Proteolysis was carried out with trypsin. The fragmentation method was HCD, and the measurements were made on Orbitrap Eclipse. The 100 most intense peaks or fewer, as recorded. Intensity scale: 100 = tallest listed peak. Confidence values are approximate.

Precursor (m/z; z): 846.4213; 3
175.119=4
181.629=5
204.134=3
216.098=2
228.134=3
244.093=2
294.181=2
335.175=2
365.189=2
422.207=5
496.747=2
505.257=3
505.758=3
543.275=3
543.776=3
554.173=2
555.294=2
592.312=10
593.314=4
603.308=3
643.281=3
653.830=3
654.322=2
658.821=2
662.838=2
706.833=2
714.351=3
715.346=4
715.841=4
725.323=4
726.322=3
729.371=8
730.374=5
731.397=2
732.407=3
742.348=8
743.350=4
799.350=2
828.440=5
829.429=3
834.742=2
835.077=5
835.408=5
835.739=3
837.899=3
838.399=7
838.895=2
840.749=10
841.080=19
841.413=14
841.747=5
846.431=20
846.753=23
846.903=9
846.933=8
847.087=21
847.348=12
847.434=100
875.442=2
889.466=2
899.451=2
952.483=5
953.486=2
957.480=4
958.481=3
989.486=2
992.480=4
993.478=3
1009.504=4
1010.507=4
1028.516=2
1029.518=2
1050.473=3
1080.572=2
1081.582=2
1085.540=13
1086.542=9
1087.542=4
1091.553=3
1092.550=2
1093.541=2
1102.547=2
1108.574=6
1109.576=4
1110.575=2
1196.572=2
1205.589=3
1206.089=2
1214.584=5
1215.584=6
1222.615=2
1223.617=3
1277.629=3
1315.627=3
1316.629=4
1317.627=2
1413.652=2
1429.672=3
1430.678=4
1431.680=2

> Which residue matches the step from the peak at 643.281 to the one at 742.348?
Measured gap 99.067 versus residue mass 99.068: a match to valine (V).

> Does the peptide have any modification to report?
The answer is no.

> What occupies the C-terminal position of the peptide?
It is lysine (K).

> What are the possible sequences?
- QDENRVPLGVNTEGAEVHGLSMGK | 0.99

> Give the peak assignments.
y2 = 204.134, a2 = 216.098, b2 = 244.093, y3 = 335.175, y7++ = 365.189, y4 = 422.207, b9-NH3++ = 496.747, b9++ = 505.257, y10-H2O++ = 505.758, y11++ = 543.275, y11++ isotope = 543.776, y6 = 592.312, y6 isotope = 593.314, b5 = 643.281, y14-NH3++ = 706.833, a6 = 714.351, y14++ = 715.346, b6-NH3 = 725.323, b6-NH3 isotope = 726.322, y7 = 729.371, y7 isotope = 730.374, b6 = 742.348, b6 isotope = 743.350, y8 = 828.440, precursor-NH3+++ = 840.749, precursor-NH3+++ isotope = 841.080, precursor-NH3+++ 2nd isotope = 841.413, precursor-NH3+++ 3rd isotope = 841.747, b8 = 952.483, b8 isotope = 953.486, y9 = 957.480, y9 isotope = 958.481, b9-NH3 = 992.480, b9-NH3 isotope = 993.478, b9 = 1009.504, y10-H2O = 1010.507, y10 = 1028.516, y10 isotope = 1029.518, a10 = 1080.572, a10 isotope = 1081.582, y11 = 1085.540, y11 isotope = 1086.542, y11 2nd isotope = 1087.542, b10-NH3 = 1091.553, b10-NH3 isotope = 1092.550, b10 = 1108.574, b10 isotope = 1109.576, b10 2nd isotope = 1110.575, y12-H2O = 1196.572, b11-NH3 = 1205.589, y12 = 1214.584, y12 isotope = 1215.584, b11 = 1222.615, y13 = 1315.627, y13 isotope = 1316.629, y13 2nd isotope = 1317.627, y14 = 1429.672, y14 isotope = 1430.678, y14 2nd isotope = 1431.680

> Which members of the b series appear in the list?
b2, b5, b6, b8, b9, b10 and b11.